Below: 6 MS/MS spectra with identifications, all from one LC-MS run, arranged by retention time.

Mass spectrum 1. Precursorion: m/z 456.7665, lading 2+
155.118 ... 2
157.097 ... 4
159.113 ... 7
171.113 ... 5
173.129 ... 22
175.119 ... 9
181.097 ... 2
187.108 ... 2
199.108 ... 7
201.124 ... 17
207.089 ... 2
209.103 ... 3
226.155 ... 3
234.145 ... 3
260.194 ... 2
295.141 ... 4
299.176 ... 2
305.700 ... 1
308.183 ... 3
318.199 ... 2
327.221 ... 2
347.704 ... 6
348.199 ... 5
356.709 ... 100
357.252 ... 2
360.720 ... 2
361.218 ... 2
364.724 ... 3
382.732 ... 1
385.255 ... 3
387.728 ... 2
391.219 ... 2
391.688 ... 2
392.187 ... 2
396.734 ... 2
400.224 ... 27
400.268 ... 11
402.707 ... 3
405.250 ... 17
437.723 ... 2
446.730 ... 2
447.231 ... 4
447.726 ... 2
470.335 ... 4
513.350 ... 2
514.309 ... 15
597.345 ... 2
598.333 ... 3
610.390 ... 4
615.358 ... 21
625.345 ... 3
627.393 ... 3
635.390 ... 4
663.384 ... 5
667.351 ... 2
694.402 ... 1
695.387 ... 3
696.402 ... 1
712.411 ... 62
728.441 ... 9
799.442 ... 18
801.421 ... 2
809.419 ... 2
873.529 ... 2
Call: ISPTNPKR, 99%
Intensity explained: 73%
Marked peaks:
155.118 ... 2 "?"
157.097 ... 4 "?"
159.113 ... 7 "?"
171.113 ... 5 "internal PT-CO"
173.129 ... 22 "a2"
175.119 ... 9 "y1"
181.097 ... 2 "internal PT-H2O"
187.108 ... 2 "?"
199.108 ... 7 "internal PT"
201.124 ... 17 "b2"
207.089 ... 2 "?"
209.103 ... 3 "?"
226.155 ... 3 "internal PK"
234.145 ... 3 "?"
260.194 ... 2 "?"
295.141 ... 4 "?"
299.176 ... 2 "y5-H2O++"
305.700 ... 1 "?"
308.183 ... 3 "y5++"
318.199 ... 2 "?"
327.221 ... 2 "?"
347.704 ... 6 "y6-H2O++"
348.199 ... 5 "y6-NH3++"
356.709 ... 100 "y6++"
357.252 ... 2 "?"
360.720 ... 2 "?"
361.218 ... 2 "?"
364.724 ... 3 "?"
382.732 ... 1 "?"
385.255 ... 3 "?"
387.728 ... 2 "?"
391.219 ... 2 "y7-H2O++"
391.688 ... 2 "?"
392.187 ... 2 "?"
396.734 ... 2 "?"
400.224 ... 27 "y7++"
400.268 ... 11 "y3"
402.707 ... 3 "?"
405.250 ... 17 "?"
437.723 ... 2 "?"
446.730 ... 2 "?"
447.231 ... 4 "?"
447.726 ... 2 "?"
470.335 ... 4 "?"
513.350 ... 2 "?"
514.309 ... 15 "y4"
597.345 ... 2 "y5-H2O"
598.333 ... 3 "y5-NH3"
610.390 ... 4 "?"
615.358 ... 21 "y5"
625.345 ... 3 "?"
627.393 ... 3 "?"
635.390 ... 4 "?"
663.384 ... 5 "?"
667.351 ... 2 "?"
694.402 ... 1 "y6-H2O"
695.387 ... 3 "y6-NH3"
696.402 ... 1 "?"
712.411 ... 62 "y6"
728.441 ... 9 "?"
799.442 ... 18 "y7"
801.421 ... 2 "?"
809.419 ... 2 "?"
873.529 ... 2 "?"

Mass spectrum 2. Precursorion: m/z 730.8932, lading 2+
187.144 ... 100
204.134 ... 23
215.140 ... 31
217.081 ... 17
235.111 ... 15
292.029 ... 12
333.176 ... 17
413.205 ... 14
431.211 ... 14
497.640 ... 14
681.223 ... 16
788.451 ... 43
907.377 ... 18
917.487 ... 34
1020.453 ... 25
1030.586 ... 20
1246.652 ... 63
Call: TISEIEPVTTDKK, 90%
Intensity explained: 71%
Marked peaks:
187.144 ... 100 "a2"
204.134 ... 23 "?"
215.140 ... 31 "b2"
217.081 ... 17 "internal SE"
235.111 ... 15 "?"
292.029 ... 12 "?"
333.176 ... 17 "?"
413.205 ... 14 "b4-H2O"
431.211 ... 14 "b4"
497.640 ... 14 "?"
681.223 ... 16 "?"
788.451 ... 43 "y7"
907.377 ... 18 "?"
917.487 ... 34 "y8"
1020.453 ... 25 "?"
1030.586 ... 20 "y9"
1246.652 ... 63 "y11"

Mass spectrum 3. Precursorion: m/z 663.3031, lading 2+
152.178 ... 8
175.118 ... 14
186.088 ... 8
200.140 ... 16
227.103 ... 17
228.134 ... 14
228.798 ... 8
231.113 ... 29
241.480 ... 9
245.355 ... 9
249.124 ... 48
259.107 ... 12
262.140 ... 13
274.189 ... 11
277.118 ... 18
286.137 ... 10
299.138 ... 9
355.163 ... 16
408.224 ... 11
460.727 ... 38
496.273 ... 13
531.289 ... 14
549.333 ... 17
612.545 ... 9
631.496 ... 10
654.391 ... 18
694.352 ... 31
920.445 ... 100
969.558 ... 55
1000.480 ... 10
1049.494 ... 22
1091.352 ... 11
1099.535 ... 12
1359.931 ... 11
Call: EFEPEYQEVR, 99%
Intensity explained: 50%
Marked peaks:
152.178 ... 8 "?"
175.118 ... 14 "y1"
186.088 ... 8 "?"
200.140 ... 16 "?"
227.103 ... 17 "internal EP"
228.134 ... 14 "?"
228.798 ... 8 "?"
231.113 ... 29 "?"
241.480 ... 9 "?"
245.355 ... 9 "?"
249.124 ... 48 "a2"
259.107 ... 12 "b2-H2O"
262.140 ... 13 "?"
274.189 ... 11 "y2"
277.118 ... 18 "b2"
286.137 ... 10 "?"
299.138 ... 9 "?"
355.163 ... 16 "?"
408.224 ... 11 "?"
460.727 ... 38 "y7++"
496.273 ... 13 "?"
531.289 ... 14 "y4"
549.333 ... 17 "?"
612.545 ... 9 "?"
631.496 ... 10 "?"
654.391 ... 18 "?"
694.352 ... 31 "y5"
920.445 ... 100 "y7"
969.558 ... 55 "?"
1000.480 ... 10 "?"
1049.494 ... 22 "y8"
1091.352 ... 11 "?"
1099.535 ... 12 "?"
1359.931 ... 11 "?"

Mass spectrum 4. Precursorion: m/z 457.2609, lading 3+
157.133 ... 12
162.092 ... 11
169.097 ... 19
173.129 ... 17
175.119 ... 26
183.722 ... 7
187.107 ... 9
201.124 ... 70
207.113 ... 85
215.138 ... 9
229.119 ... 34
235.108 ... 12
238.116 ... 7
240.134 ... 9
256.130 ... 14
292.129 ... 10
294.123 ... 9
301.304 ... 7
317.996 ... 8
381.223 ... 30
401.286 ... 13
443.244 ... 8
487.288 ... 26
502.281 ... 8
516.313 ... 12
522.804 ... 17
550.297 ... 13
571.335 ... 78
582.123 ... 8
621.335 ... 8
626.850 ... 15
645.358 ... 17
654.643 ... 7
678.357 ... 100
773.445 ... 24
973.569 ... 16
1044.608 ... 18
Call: VEPASLKEDLIR, 99%
Intensity explained: 54%
Marked peaks:
157.133 ... 12 "?"
162.092 ... 11 "?"
169.097 ... 19 "internal PA"
173.129 ... 17 "?"
175.119 ... 26 "y1"
183.722 ... 7 "?"
187.107 ... 9 "?"
201.124 ... 70 "a2"
207.113 ... 85 "?"
215.138 ... 9 "?"
229.119 ... 34 "b2"
235.108 ... 12 "?"
238.116 ... 7 "?"
240.134 ... 9 "?"
256.130 ... 14 "internal PAS"
292.129 ... 10 "?"
294.123 ... 9 "?"
301.304 ... 7 "?"
317.996 ... 8 "?"
381.223 ... 30 "y10+++"
401.286 ... 13 "y3"
443.244 ... 8 "?"
487.288 ... 26 "y8++"
502.281 ... 8 "?"
516.313 ... 12 "y4"
522.804 ... 17 "y9++"
550.297 ... 13 "?"
571.335 ... 78 "y10++"
582.123 ... 8 "?"
621.335 ... 8 "?"
626.850 ... 15 "y11-H2O++"
645.358 ... 17 "y5"
654.643 ... 7 "?"
678.357 ... 100 "?"
773.445 ... 24 "y6"
973.569 ... 16 "y8"
1044.608 ... 18 "y9"
Likely also present: SFGAEFVR, charge 2, m/z 456.73; its peaks: 235.108 is b2 | 292.129 is b3 | 550.297 is y4 | 621.335 is y5 | 678.357 is y6

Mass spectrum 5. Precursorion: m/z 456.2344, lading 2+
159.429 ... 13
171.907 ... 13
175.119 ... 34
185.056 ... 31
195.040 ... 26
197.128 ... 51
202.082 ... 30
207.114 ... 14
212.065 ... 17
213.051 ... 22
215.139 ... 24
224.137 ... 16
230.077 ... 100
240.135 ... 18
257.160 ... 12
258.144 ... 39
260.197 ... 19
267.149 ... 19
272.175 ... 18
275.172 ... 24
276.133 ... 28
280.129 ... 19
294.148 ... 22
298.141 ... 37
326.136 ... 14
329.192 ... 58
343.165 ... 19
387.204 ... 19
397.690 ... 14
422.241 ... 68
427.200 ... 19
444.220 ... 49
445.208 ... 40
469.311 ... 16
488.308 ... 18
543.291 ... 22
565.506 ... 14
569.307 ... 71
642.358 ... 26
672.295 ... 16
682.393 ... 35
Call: DNLFFQK, 98%
Intensity explained: 39%
Marked peaks:
159.429 ... 13 "?"
171.907 ... 13 "?"
175.119 ... 34 "?"
185.056 ... 31 "?"
195.040 ... 26 "?"
197.128 ... 51 "?"
202.082 ... 30 "a2"
207.114 ... 14 "?"
212.065 ... 17 "b2-H2O"
213.051 ... 22 "b2-NH3"
215.139 ... 24 "?"
224.137 ... 16 "?"
230.077 ... 100 "b2"
240.135 ... 18 "?"
257.160 ... 12 "y2-H2O"
258.144 ... 39 "y2-NH3"
260.197 ... 19 "?"
267.149 ... 19 "?"
272.175 ... 18 "?"
275.172 ... 24 "y2"
276.133 ... 28 "?"
280.129 ... 19 "?"
294.148 ... 22 "?"
298.141 ... 37 "?"
326.136 ... 14 "b3-NH3"
329.192 ... 58 "?"
343.165 ... 19 "b3"
387.204 ... 19 "?"
397.690 ... 14 "?"
422.241 ... 68 "y3"
427.200 ... 19 "?"
444.220 ... 49 "?"
445.208 ... 40 "?"
469.311 ... 16 "?"
488.308 ... 18 "?"
543.291 ... 22 "?"
565.506 ... 14 "?"
569.307 ... 71 "y4"
642.358 ... 26 "?"
672.295 ... 16 "?"
682.393 ... 35 "y5"
Likely also present: AAIPNSGIVVDGPR, charge 3, m/z 455.92; its peaks: 175.119 is y1 | 272.175 is y2 | 329.192 is y3 | 444.220 is y4 | 543.291 is y5 | 642.358 is y6

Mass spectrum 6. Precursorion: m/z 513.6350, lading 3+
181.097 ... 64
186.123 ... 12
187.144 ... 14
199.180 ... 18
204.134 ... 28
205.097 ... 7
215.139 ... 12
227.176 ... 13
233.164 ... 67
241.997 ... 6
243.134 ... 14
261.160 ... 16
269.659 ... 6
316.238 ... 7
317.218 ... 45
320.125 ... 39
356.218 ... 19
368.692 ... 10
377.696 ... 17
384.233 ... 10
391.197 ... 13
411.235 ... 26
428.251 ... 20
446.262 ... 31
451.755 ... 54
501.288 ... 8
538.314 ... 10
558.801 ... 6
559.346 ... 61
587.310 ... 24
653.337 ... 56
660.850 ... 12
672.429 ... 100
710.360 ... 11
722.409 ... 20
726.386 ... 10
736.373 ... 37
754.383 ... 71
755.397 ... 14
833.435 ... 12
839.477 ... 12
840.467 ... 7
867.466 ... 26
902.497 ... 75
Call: GRLGPGDTILIELGK, 99%
Intensity explained: 57%
Marked peaks:
181.097 ... 64 "?"
186.123 ... 12 "y2-H2O"
187.144 ... 14 "internal TI-CO"
199.180 ... 18 "internal IL-CO"
204.134 ... 28 "y2"
205.097 ... 7 "?"
215.139 ... 12 "internal TI"
227.176 ... 13 "internal IL"
233.164 ... 67 "?"
241.997 ... 6 "?"
243.134 ... 14 "internal IE"
261.160 ... 16 "?"
269.659 ... 6 "b6++"
316.238 ... 7 "?"
317.218 ... 45 "y3"
320.125 ... 39 "?"
356.218 ... 19 "internal LIE"
368.692 ... 10 "b8-H2O++"
377.696 ... 17 "b8++"
384.233 ... 10 "b4"
391.197 ... 13 "?"
411.235 ... 26 "?"
428.251 ... 20 "y4-H2O"
446.262 ... 31 "y4"
451.755 ... 54 "?"
501.288 ... 8 "?"
538.314 ... 10 "b6"
558.801 ... 6 "?"
559.346 ... 61 "y5"
587.310 ... 24 "?"
653.337 ... 56 "b7"
660.850 ... 12 "?"
672.429 ... 100 "y6"
710.360 ... 11 "?"
722.409 ... 20 "?"
726.386 ... 10 "a8"
736.373 ... 37 "b8-H2O"
754.383 ... 71 "b8"
755.397 ... 14 "?"
833.435 ... 12 "?"
839.477 ... 12 "a9"
840.467 ... 7 "?"
867.466 ... 26 "b9"
902.497 ... 75 "?"

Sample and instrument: Sample species: Aquifex aeolicus. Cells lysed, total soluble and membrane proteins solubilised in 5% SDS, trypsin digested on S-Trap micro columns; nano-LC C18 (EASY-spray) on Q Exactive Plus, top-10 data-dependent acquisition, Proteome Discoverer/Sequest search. Experimental condition: strain: VF5; material: cells; medium: SME mineral medium with H2/CO2 and thiosulfate; time: late exponential phase; extract: soluble fraction. Proteins were subjected to digestion with trypsin. Precursor fragmentation: HCD.